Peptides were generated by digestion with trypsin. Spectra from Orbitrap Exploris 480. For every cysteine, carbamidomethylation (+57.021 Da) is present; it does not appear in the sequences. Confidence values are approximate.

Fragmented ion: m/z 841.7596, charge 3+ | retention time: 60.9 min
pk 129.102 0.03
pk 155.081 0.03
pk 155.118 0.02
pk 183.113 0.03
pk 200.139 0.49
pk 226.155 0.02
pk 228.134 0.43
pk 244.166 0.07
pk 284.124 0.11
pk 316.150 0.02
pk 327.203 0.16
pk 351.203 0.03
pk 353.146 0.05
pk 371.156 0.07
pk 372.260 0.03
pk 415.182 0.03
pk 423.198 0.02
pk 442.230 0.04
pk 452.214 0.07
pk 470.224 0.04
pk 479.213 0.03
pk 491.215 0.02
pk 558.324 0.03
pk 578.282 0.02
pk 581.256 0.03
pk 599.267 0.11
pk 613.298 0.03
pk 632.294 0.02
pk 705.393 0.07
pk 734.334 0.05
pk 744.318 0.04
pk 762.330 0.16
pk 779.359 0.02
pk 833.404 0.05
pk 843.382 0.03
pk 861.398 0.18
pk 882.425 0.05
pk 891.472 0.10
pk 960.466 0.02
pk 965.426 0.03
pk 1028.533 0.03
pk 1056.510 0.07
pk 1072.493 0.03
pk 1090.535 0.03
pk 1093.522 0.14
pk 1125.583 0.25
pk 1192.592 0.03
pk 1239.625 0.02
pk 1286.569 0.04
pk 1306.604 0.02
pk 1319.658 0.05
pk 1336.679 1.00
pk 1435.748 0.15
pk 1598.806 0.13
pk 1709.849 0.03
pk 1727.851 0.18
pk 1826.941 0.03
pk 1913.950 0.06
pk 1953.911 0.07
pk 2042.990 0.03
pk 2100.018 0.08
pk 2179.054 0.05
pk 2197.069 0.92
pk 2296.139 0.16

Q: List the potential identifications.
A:
  NIVPGESVEYVPNPHWFGEKPK | confident, 99%

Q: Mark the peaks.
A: 1336.679 is y11, 2197.069 is y19, 200.139 is a2, 228.134 is b2, 1125.583 is y9, 1727.851 is y14, 2296.139 is y20, 327.203 is b3, 1435.748 is y12, 1598.806 is y13, 284.124 is internal PGE, 599.267 is internal PGESVE, 891.472 is y7, 2100.018 is y18, 244.166 is y2, 371.156 is internal PGES, 705.393 is y6, 1913.950 is y16, 2179.054 is y19-H2O, 1319.658 is y11-NH3, 470.224 is internal PGESV, 1028.533 is y8, 558.324 is y5, 155.081 is internal PG, 129.102 is y1-H2O, 479.213 is internal SVEY, 1090.535 is y19-NH3²⁺, 1709.849 is y14-H2O, 2042.990 is y17, 372.260 is y3, 1239.625 is y10, 779.359 is internal PNPHWF, 316.150 is internal ESV, 632.294 is internal PNPHW, 226.155 is y2-H2O

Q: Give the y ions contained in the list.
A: y2, y3, y5, y6, y7, y8, y9, y10, y11, y12, y13, y14, y16, y17, y18, y19 and y20.

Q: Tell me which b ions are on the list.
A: b2 and b3.

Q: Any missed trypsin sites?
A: Count: 0.

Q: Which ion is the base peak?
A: m/z 1336.679, ion y11, the last 11 residues (PNPHWFGEKPK), charge 1+.